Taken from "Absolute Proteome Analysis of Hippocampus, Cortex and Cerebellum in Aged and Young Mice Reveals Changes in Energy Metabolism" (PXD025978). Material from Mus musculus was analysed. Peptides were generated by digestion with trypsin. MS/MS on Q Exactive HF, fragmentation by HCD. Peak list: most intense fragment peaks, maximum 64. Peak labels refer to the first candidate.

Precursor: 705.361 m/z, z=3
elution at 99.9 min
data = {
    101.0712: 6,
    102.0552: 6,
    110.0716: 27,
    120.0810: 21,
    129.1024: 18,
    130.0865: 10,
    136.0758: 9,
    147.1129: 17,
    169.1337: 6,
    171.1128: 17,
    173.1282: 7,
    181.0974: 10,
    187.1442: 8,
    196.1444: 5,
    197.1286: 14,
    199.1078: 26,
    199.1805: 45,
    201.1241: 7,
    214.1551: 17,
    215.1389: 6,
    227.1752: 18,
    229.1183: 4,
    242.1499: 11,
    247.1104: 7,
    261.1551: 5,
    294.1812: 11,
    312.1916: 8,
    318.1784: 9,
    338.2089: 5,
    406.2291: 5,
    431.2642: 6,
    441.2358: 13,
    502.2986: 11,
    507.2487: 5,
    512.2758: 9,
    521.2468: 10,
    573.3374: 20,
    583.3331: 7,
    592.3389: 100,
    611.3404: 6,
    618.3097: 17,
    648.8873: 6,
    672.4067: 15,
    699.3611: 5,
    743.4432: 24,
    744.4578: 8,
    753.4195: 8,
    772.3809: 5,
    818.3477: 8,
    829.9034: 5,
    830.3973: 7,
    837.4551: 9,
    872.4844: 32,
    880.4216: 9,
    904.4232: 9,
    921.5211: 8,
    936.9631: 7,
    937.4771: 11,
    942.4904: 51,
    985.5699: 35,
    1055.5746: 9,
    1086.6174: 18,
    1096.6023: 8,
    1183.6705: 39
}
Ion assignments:
m/z 147.1129: y1 +K
m/z 406.2291: y4 +STA
m/z 618.3097: y6 +PD
m/z 942.4904: y9 +PNL
m/z 1055.5746: y10 +L
m/z 772.3809: y14 2+
m/z 829.9034: y15 2+ +D
m/z 880.4216: y16 2+ +T
m/z 936.9631: y17 2+ +L
m/z 242.1499: b2 +QL
m/z 129.1024: y1-H2O
m/z 130.0865: y1-NH3
m/z 201.1241: y2-NH3
m/z 338.2089: b3-NH3
m/z 904.4232: b8-H2O
m/z 101.0712: a1
m/z 214.1551: a2
m/z 699.3611: p-H2O 3+
m/z 110.0716: immonium H
m/z 120.0810: immonium F
Match: QLLTDFCTHLPNLPDSTAK 99%
Calculated mass: 2113.0514 Da | Share of listed intensity explained: 29% | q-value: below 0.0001 | From protein: COP9 signalosome complex subunit 4 (Cops4, O88544) | Protein positions: 64-82 | Species: Mus musculus | Neutral mass: 2113.061 Da | Order not shown by the fragments: Q1-L2, F6-H9, P11-L13, P14-D15, S16-A18
Apparently also in the isolation window: ILPTLEAVAALGNK (2+, m/z 705.42): b2 227.1752, y2 261.1551, y3 318.1784, y4 431.2642, y5 502.2986, y6 573.3374, y7 672.4067, y8 743.4432, y9 872.4844, y10 985.5699, y11 1086.6174, y12 1183.6705